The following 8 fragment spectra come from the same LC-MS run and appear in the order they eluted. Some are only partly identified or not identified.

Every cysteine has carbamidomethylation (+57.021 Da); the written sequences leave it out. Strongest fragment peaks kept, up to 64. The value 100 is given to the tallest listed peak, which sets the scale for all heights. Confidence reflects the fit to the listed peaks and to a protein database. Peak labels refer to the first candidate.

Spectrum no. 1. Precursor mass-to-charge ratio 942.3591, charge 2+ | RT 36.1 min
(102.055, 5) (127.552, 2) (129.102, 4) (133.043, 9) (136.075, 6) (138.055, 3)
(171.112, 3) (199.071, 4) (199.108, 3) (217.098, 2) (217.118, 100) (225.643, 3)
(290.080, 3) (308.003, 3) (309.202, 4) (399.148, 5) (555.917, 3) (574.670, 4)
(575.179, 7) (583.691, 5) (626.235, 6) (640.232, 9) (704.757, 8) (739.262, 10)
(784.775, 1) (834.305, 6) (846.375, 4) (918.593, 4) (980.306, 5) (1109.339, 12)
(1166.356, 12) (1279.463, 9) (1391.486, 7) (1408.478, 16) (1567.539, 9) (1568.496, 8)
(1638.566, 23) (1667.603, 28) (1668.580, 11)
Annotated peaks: 217.118 is y2 +PT | 980.306 is b8 | 1109.339 is b9 +E | 1166.356 is b10 +G | 583.691 is b10²⁺ | 1279.463 is b11 +L | 640.232 is b11²⁺ | 1408.478 is b12 +E | 704.757 is b12²⁺ | 784.775 is b13²⁺ +C | 1667.603 is b14 +V | 834.305 is b14²⁺ | 102.055 is y1-H2O | 199.108 is y2-H2O | 575.179 is b10-NH3²⁺ | 1391.486 is b12-NH3 | 171.112 is int. GL | 290.080 is int. EC | 133.043 is immonium C(cam)
Candidates:
  RCGGCCNDEGLECVPT (90%)
Molecular formula: C70H114N24O29S4 | Intensity explained: 68% | Cleavages seen: 7 of 15 | Organism: Homo sapiens | Order not shown by the fragments: R1-D8, P15-T16

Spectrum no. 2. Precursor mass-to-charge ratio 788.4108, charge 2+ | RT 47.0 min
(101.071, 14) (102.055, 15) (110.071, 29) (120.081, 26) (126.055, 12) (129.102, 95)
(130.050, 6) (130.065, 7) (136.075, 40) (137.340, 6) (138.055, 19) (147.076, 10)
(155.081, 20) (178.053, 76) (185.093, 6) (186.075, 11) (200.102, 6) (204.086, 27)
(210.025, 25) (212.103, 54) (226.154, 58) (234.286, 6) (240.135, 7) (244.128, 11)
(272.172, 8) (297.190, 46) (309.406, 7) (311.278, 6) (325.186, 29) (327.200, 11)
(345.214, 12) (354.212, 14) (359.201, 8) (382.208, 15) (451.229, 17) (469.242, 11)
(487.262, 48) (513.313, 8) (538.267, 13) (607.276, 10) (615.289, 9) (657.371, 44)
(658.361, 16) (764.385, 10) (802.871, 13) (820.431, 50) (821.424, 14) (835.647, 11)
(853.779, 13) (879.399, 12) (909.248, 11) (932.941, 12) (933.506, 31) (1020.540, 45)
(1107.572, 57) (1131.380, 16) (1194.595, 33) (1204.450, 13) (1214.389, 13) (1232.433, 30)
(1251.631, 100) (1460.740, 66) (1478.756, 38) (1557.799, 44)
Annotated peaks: 272.172 is y2 +RP | 359.201 is y3 +S | 487.262 is y5 +GA | 657.371 is y7 +GL | 820.431 is y8 +Y | 933.506 is y9 +L | 1020.540 is y10 +S | 1107.572 is y11 +S | 1194.595 is y12 +S | 1251.631 is y13 +G | 1478.756 is y16 +GGL | 155.081 is b2 +PG | 212.103 is b3 +G | 325.186 is b4 +L | 382.208 is b5 +G | 469.242 is b6 +S | 1460.740 is b16 | 451.229 is b6-H2O | 538.267 is b7-H2O | 297.190 is a4 | 354.212 is a5 | 136.075 is immonium Y
Candidates:
  PGGLGSSSLYGLGASRP (99%)
Molecular formula: C68H110N20O23 | Intensity explained: 51% | Cleavages seen: 14 of 16 | Organism: Homo sapiens | Order not shown by the fragments: G11-L12, G13-A14

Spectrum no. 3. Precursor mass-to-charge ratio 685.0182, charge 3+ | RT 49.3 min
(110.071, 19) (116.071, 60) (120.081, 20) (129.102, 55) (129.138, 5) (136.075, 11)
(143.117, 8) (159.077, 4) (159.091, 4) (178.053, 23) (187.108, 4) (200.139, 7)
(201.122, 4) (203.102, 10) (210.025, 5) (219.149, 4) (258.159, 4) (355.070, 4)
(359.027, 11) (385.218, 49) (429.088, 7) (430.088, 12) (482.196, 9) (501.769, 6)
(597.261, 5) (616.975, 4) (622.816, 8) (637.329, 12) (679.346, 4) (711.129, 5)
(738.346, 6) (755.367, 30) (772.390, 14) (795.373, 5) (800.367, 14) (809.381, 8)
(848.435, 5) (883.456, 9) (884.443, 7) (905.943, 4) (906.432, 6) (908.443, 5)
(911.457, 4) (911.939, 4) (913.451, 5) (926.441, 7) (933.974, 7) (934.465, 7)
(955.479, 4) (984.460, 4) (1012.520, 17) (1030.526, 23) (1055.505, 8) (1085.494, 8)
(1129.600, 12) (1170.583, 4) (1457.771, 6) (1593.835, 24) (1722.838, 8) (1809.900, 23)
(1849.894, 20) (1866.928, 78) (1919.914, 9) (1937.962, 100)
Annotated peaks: 116.071 is y1 +P | 187.108 is y2 +A | 597.261 is y6 | 1170.583 is y11 | 385.218 is b3 +RLD | 755.367 is b7 | 883.456 is b8 +K | 1030.526 is b9 +F | 1129.600 is b10 +V | 622.816 is b11²⁺ +D | 1593.835 is b14 +VIH | 1809.900 is b16 +TD | 1866.928 is b17 +G | 933.974 is b17²⁺ | 1937.962 is b18 +A | 906.432 is y9-H2O | 738.346 is b7-NH3 | 1012.520 is b9-H2O | 1849.894 is b17-NH3 | 679.346 is parent-NH3³⁺ | 200.139 is int. AK | 110.071 is immonium H | 120.081 is immonium F
Candidates:
  RLDPSDAKFVDVIHTDGAP (99%)
Molecular formula: C90H141N25O30 | Intensity explained: 61% | Cleavages seen: 11 of 18 | Organism: Homo sapiens | Order not shown by the fragments: R1-D3, P4-A7, V12-I13, T15-D16

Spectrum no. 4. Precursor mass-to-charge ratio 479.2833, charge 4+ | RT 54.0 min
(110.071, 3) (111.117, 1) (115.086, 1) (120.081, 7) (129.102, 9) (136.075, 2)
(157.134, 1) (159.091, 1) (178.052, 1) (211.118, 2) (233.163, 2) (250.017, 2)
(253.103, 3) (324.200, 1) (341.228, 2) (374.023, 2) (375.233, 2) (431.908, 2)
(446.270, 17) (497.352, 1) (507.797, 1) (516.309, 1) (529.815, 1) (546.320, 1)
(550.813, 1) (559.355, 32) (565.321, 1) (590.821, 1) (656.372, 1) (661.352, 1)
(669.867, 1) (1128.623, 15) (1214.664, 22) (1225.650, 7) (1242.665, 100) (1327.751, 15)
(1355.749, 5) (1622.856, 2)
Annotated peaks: 375.233 is y3 +RVT | 446.270 is y4 +A | 559.355 is y5 +L | 507.797 is b8²⁺ | 1128.623 is b9 +N | 1242.665 is b10 +N | 1355.749 is b11 +I | 669.867 is b11-NH3²⁺ | 233.163 is a2 | 1214.664 is a10 | 1327.751 is a11 | 341.228 is int. LAR | 120.081 is immonium F
Candidates:
  LFIRREQANNILARVT (90%)
Molecular formula: C84H144N28O23 | Intensity explained: 81% | Cleavages seen: 6 of 15 | Organism: Homo sapiens | Order not shown by the fragments: L1-A8, R14-T16

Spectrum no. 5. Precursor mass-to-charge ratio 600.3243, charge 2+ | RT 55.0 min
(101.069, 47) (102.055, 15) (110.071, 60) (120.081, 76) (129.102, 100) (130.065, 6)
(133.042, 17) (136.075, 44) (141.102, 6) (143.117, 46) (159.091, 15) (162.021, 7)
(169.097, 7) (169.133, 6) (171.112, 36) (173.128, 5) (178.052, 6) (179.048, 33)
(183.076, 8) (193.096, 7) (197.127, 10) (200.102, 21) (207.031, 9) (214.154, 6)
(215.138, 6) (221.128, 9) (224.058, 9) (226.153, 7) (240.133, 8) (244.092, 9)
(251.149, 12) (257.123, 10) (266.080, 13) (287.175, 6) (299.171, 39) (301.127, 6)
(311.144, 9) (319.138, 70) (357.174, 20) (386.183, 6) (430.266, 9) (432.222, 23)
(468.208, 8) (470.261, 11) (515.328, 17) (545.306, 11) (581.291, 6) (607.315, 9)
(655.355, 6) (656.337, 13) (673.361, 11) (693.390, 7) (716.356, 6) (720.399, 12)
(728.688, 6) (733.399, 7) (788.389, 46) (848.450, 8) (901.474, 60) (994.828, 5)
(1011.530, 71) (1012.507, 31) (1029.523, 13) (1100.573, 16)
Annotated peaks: 319.138 is y2 +HY | 432.222 is y3 +L | 545.306 is y4 +L | 673.361 is y5 +Q | 788.389 is y6 +D | 901.474 is y7 +L | 1029.523 is y8 +Q | 1100.573 is y9 +A | 171.112 is b2 +VA | 299.171 is b3 +Q | 301.127 is y2-H2O | 656.337 is y5-NH3 | 386.183 is y6-NH3²⁺ | 1011.530 is y8-H2O | 1012.507 is y8-NH3 | 143.117 is a2 | 200.102 is int. AQ | 244.092 is int. DQ | 251.149 is int. LH | 357.174 is int. QLD | 470.261 is int. LDQL | 101.069 is immonium Q | 110.071 is immonium H | 136.075 is immonium Y
Candidates:
  VAQLDQLLHY (99%)
Molecular formula: C55H86N14O16 | Intensity explained: 58% | Cleavages seen: 8 of 9 | Organism: Homo sapiens | Order not shown by the fragments: H9-Y10

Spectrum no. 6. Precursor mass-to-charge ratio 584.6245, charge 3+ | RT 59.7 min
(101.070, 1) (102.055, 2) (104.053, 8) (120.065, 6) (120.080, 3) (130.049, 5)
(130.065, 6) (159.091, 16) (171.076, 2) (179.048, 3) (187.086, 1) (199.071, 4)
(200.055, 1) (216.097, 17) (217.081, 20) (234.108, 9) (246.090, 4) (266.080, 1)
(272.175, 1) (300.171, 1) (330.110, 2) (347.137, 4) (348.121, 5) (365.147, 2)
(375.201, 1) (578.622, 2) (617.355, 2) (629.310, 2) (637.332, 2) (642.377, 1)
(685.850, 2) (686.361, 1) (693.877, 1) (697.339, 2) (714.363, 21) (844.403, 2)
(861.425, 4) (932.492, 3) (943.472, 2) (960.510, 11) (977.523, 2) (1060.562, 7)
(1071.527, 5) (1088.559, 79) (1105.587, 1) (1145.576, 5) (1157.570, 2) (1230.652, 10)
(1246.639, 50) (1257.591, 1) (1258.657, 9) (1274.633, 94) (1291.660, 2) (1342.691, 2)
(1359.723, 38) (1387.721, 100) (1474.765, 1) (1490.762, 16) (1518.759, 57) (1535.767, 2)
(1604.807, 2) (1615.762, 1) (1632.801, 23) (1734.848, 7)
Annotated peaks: 120.065 is y1 +T | 234.108 is y2 +N | 365.147 is y3 +M | 300.171 is b5²⁺ | 714.363 is b6 +D | 861.425 is b7 +F | 1088.559 is b9 +VQ | 1274.633 is b10 +W | 1387.721 is b11 +L | 1518.759 is b12 +M | 1632.801 is b13 +N | 102.055 is y1-H2O | 216.097 is y2-H2O | 217.081 is y2-NH3 | 347.137 is y3-H2O | 348.121 is y3-NH3 | 697.339 is b6-NH3 | 844.403 is b7-NH3 | 943.472 is b8-NH3 | 1071.527 is b9-NH3 | 629.310 is b10-NH3²⁺ | 685.850 is b11-NH3²⁺ | 1615.762 is b13-NH3 | 1060.562 is a9 | 1246.639 is a10 | 1359.723 is a11 | 1490.762 is a12 | 1604.807 is a13 | 578.622 is parent-H2O³⁺ | 246.090 is int. MN | 375.201 is int. FVQ | 101.070 is immonium Q | 104.053 is immonium M | 120.080 is immonium F | 159.091 is immonium W
Candidates:
  SRRAQDFVQWLMNT (99%)
Molecular formula: C76H118N24O22S | Intensity explained: 87% | Cleavages seen: 8 of 13 | Order not shown by the fragments: S1-Q5, V8-Q9

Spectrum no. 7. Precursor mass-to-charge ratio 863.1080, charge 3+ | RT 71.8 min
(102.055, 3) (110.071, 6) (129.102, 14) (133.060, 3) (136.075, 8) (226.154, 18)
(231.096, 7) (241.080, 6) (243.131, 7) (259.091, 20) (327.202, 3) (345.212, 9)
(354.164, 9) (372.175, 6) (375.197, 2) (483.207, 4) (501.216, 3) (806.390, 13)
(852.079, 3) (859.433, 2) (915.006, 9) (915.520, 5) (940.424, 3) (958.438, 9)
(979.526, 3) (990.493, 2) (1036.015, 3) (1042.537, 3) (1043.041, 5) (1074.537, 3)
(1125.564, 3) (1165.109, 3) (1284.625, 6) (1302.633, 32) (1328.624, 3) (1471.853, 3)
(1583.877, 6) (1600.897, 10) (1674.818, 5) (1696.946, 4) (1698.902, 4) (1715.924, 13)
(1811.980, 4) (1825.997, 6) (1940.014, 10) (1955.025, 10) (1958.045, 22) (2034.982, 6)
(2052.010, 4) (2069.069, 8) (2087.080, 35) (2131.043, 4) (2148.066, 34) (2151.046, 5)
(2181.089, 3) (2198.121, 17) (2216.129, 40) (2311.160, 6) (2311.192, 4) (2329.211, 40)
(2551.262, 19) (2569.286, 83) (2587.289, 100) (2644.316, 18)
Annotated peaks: 133.060 is y1 +N | 375.197 is y3 +NK | 1471.853 is y13 | 1600.897 is y14 +E | 1715.924 is y15 +D | 915.006 is y16²⁺ +L | 1958.045 is y17 +E | 979.526 is y17²⁺ | 2087.080 is y18 +E | 2216.129 is y19 +E | 2329.211 is y20 +L | 1165.109 is y20²⁺ | 259.091 is b2 +EE | 372.175 is b3 +L | 501.216 is b4 +E | 1583.877 is y14-NH3 | 1698.902 is y15-NH3 | 1811.980 is y16-NH3 | 2069.069 is y18-H2O | 2198.121 is y19-H2O | 2311.192 is y20-H2O | 241.080 is b2-H2O | 354.164 is b3-H2O | 483.207 is b4-H2O | 102.055 is a1 | 231.096 is a2 | 2587.289 is parent
Candidates:
  EELEEELDEAVERSLKSILNKN (90%)
Molecular formula: C109H183N29O43 | Intensity explained: 50% | Cleavages seen: 10 of 21 | Organism: Homo sapiens | Order not shown by the fragments: A10-L19, N20-K21

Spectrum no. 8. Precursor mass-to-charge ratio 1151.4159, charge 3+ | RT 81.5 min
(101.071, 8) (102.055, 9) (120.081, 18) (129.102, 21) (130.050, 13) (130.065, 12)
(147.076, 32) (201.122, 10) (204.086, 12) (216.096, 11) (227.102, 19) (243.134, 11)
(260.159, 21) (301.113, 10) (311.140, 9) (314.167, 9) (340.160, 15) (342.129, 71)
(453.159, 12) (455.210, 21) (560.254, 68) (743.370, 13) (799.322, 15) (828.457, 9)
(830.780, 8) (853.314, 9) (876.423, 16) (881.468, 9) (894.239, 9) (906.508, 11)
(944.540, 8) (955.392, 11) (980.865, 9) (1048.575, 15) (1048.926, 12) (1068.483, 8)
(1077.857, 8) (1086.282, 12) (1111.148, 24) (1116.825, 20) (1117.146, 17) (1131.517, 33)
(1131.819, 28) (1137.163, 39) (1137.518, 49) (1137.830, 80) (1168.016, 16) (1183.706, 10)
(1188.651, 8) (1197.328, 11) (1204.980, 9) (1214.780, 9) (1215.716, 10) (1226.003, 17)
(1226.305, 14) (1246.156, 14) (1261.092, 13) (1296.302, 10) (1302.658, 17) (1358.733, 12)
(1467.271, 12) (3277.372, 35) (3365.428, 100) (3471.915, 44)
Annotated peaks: none
Candidates: not identified

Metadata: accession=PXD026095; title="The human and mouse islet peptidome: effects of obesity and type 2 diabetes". The study's record names Homo sapiens and Mus musculus. Islet or cell lysis in guanidine HCl, organic solvent precipitation, Oasis PRiME HLB µElution SPE, reduction and alkylation of lysates; nano LC-ESI positive on Q Exactive Plus, top-10 DDA plus targeted product ion scans; PEAKS search. The analysis was done without digesting the sample with a protease.